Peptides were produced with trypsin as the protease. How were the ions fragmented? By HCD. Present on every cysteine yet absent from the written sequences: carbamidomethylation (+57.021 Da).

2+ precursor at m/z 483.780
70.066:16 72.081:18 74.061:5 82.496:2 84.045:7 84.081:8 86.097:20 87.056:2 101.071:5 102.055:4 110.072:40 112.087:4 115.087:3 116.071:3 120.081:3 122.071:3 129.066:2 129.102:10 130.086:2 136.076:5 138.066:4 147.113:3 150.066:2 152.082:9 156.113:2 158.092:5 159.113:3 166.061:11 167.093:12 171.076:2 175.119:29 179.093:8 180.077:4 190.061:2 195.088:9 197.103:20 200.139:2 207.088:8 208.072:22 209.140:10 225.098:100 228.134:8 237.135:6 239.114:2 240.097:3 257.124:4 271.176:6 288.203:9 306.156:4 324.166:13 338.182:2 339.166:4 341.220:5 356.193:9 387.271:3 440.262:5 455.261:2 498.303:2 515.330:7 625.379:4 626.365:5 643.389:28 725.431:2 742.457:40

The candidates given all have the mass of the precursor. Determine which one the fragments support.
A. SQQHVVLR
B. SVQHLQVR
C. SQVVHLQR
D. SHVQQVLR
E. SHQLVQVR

The answer is SHVQQVLR, option D.

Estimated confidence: very high
Ions assigned: immonium V at 72.08, immonium Q-NH3 at 84.05, immonium L/I at 86.10, immonium Q at 101.07, immonium H at 110.07, immonium R-NH3 at 112.09, y1-NH3 at 158.09, y1 at 175.12, a2 at 197.10, internal VQ-CO at 200.14, b2-H2O at 207.09, internal HV-CO at 209.14, b2 at 225.10, internal VQ at 228.13, internal HV at 237.14, internal QQ at 257.12, y2-NH3 at 271.18, y2 at 288.20, b3-H2O at 306.16, b3 at 324.17, internal QVL at 341.22, internal VQQ at 356.19, y3 at 387.27, y7^2 at 440.26, internal VQQV at 455.26, y4-NH3 at 498.30, y4 at 515.33, y5-NH3 at 626.37, y5 at 643.39, y6-NH3 at 725.43, y6 at 742.46